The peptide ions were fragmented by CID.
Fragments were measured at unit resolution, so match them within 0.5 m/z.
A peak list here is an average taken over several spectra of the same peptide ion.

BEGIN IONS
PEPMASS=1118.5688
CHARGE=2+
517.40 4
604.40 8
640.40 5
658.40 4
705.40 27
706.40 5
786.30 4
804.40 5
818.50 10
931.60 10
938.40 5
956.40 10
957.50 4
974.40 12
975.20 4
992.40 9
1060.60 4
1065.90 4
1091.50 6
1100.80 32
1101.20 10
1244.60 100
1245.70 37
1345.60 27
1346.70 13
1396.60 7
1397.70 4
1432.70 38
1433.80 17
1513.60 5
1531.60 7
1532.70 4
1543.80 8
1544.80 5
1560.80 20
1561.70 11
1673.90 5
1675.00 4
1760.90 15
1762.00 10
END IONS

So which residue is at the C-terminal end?
Arginine, R.

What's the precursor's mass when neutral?
Neutral mass = 2 × (m/z − 1.00728) = 2235.123 Da.

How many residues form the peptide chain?
Its length is 21 residues.

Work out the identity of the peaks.
517.40 -> y4; 604.40 -> y5; 705.40 -> y6; 818.50 -> y7; 931.60 -> y8; 1060.60 -> y9; 1244.60 -> y11; 1345.60 -> y12; 1432.70 -> y13; 1560.80 -> y14; 1673.90 -> y15; 1760.90 -> y16; 804.40 -> b8; 992.40 -> b10; 1531.60 -> b15; 1543.80 -> y14-NH3; 658.40 -> b7-H2O; 786.30 -> b8-H2O; 974.40 -> b10-H2O; 1513.60 -> b15-H2O; 706.40 -> y6 iso1; 1245.70 -> y11 iso1; 1346.70 -> y12 iso1; 1433.80 -> y13 iso1; 1532.70 -> b15 iso1; 1544.80 -> y14-NH3 iso1; 1561.70 -> y14 iso1; 1675.00 -> y15 iso1; 1762.00 -> y16 iso1

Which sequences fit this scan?
SSDSVSLQSTPSELITSQLTR
Match probability: 99%